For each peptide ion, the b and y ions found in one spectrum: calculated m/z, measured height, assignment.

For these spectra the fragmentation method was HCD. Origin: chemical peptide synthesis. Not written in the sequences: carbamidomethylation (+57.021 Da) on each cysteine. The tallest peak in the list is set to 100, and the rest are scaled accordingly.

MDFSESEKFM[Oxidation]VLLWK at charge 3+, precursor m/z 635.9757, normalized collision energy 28
    {147.113, 17} y1
    {247.075, 60} b2
    {333.192, 28} y2
    {394.143, 10} b3
    {446.276, 13} y3
    {481.175, 3} b4
    {540.817, 6} y8(2+)
    {559.360, 7} y4
    {605.339, 5} y9(2+)
    {648.855, 32} y10(2+)
    {713.376, 32} y11(2+)
    {756.892, 84} y12(2+)
    {805.464, 4} y6
    {830.426, 100} y13(2+)
    {887.940, 90} y14(2+)
    {952.532, 11} y7
    {1080.627, 4} y8
    {1296.702, 3} y10

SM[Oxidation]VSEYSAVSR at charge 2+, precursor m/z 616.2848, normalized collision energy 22
    {175.119, 3} y1
    {235.075, 76} b2
    {262.151, 17} y2
    {334.143, 42} b3
    {361.219, 7} y3
    {421.175, 12} b4
    {432.257, 9} y4
    {499.251, 3} y9(2+)
    {519.289, 21} y5
    {550.218, 7} b5
    {572.769, 6} y10(2+)
    {682.352, 33} y6
    {713.281, 6} b6
    {800.313, 2} b7
    {811.394, 24} y7
    {871.350, 3} b8
    {898.427, 100} y8
    {970.419, 6} b9
    {997.495, 91} y9

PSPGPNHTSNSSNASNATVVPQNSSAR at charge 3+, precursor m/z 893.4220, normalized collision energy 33
    {175.119, 3} y1
    {185.092, 8} b2
    {246.156, 1} y2
    {333.188, 1} y3
    {380.191, 18} y7(2+)
    {420.220, 2} y4
    {429.725, 3} y8(2+)
    {534.263, 6} y5
    {538.741, 3} b11(2+)
    {582.257, 2} b12(2+)
    {639.279, 6} b13(2+)
    {662.322, 4} y6
    {674.797, 10} b14(2+)
    {687.321, 4} b7
    {718.313, 4} b15(2+)
    {759.374, 100} y7
    {775.335, 7} b16(2+)
    {810.854, 8} b17(2+)
    {845.411, 24} y17(2+)
    {858.443, 36} y8
    {861.377, 4} b18(2+)
    {875.401, 5} b9
    {957.511, 20} y9
    {989.444, 2} b10
    {1058.559, 20} y10
    {1076.476, 3} b11
    {1129.596, 9} y11
    {1163.508, 2} b12
    {1243.639, 7} y12
    {1277.551, 3} b13
    {1330.671, 5} y13
    {1348.588, 4} b14
    {1401.708, 1} y14

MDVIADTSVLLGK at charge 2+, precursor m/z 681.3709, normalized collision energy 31
    {147.113, 3} y1
    {204.134, 21} y2
    {247.075, 100} b2
    {317.218, 20} y3
    {346.143, 74} b3
    {430.302, 26} y4
    {459.227, 5} b4
    {508.803, 1} y10(2+)
    {529.371, 6} y5
    {530.264, 2} b5
    {558.337, 1} y11(2+)
    {616.403, 7} y6
    {645.291, 1} b6
    {717.451, 23} y7
    {746.339, 1} b7
    {832.477, 26} y8
    {903.515, 72} y9
    {932.439, 1} b9
    {1016.599, 35} y10
    {1045.523, 1} b10
    {1115.667, 8} y11
    {1230.694, 6} y12

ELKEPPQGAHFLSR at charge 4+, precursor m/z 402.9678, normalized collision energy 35
    {175.119, 24} y1
    {244.138, 1} y6(3+)
    {262.151, 22} y2
    {330.185, 50} y5(2+)
    {338.182, 1} y9(3+)
    {365.703, 4} y6(2+)
    {370.533, 1} y10(3+)
    {371.229, 3} b3
    {375.235, 45} y3
    {394.214, 30} y7(2+)
    {440.232, 3} b8(2+)
    {458.243, 4} y8(2+)
    {475.751, 5} b9(2+)
    {500.271, 8} b4
    {506.770, 21} y9(2+)
    {522.303, 100} y4
    {555.296, 11} y10(2+)
    {597.324, 4} b5
    {659.362, 22} y5
    {730.399, 7} y6
    {787.421, 26} y7
    {915.480, 10} y8
    {1012.532, 4} y9

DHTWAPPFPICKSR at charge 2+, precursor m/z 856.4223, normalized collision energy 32
    {175.119, 19} y1
    {253.093, 62} b2
    {354.141, 45} b3
    {540.220, 12} b4
    {551.297, 15} y9(2+)
    {611.257, 22} b5
    {760.413, 10} y6
    {1004.535, 18} y8
    {1101.587, 100} y9
    {1172.625, 23} y10
    {1358.704, 11} y11

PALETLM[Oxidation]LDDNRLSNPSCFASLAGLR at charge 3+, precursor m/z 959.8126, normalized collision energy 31
    {169.097, 100} b2
    {175.119, 15} y1
    {282.181, 50} b3
    {345.224, 4} y3
    {411.224, 36} b4
    {416.262, 7} y4
    {497.761, 4} y9(2+)
    {512.271, 17} b5
    {529.346, 4} y5
    {589.803, 10} y11(2+)
    {616.378, 9} y6
    {625.356, 8} b6
    {687.415, 11} y7
    {693.340, 5} b12(2+)
    {749.882, 2} b13(2+)
    {772.391, 5} b7
    {793.398, 2} b14(2+)
    {824.933, 4} y15(2+)
    {834.483, 9} y8
    {850.420, 5} b15(2+)
    {881.954, 40} y16(2+)
    {939.468, 25} y17(2+)
    {942.462, 4} b17(2+)
    {994.514, 12} y9
    {996.981, 19} y18(2+)
    {1000.502, 3} b9
    {1053.523, 28} y19(2+)
    {1081.546, 8} y10
    {1127.041, 18} y20(2+)
    {1178.599, 22} y11
    {1234.107, 11} y22(2+)
    {1292.642, 6} y12
    {1298.628, 8} y23(2+)
    {1355.170, 4} y24(2+)
    {1379.674, 5} y13
    {1492.758, 3} y14
    {1498.757, 7} b13